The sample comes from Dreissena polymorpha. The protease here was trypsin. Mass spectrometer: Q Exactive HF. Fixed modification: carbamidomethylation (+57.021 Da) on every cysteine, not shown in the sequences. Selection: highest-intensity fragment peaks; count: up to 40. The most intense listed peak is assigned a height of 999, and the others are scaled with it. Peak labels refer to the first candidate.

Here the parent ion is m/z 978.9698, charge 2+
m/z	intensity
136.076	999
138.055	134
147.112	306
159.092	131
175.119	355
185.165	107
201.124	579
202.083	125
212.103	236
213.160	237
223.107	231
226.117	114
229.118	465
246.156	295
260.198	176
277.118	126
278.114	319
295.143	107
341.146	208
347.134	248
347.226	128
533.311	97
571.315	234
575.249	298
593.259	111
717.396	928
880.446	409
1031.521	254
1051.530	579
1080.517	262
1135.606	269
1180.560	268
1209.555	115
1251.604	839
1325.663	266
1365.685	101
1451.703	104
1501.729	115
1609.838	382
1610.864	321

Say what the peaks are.
imm(Y) 136.076, y_1 147.112, imm(W) 159.092, a_2 201.124, internal-NS 202.083, b_2 229.118, y_2 260.198, internal-YN 278.114, y_3 347.226, y_4 533.311, b_5-18 575.249, b_5 593.259, y_6 717.396, y_7 880.446, y_9 1051.530, y_10 1180.560, y_11 1251.604, y_13 1451.703

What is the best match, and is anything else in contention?
DLYNSIAEGNYPSWSLK
Assignment confidence: confident, 99%
Alternative assignments: none

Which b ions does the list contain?
b2 and b5.

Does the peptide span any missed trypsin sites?
No, none.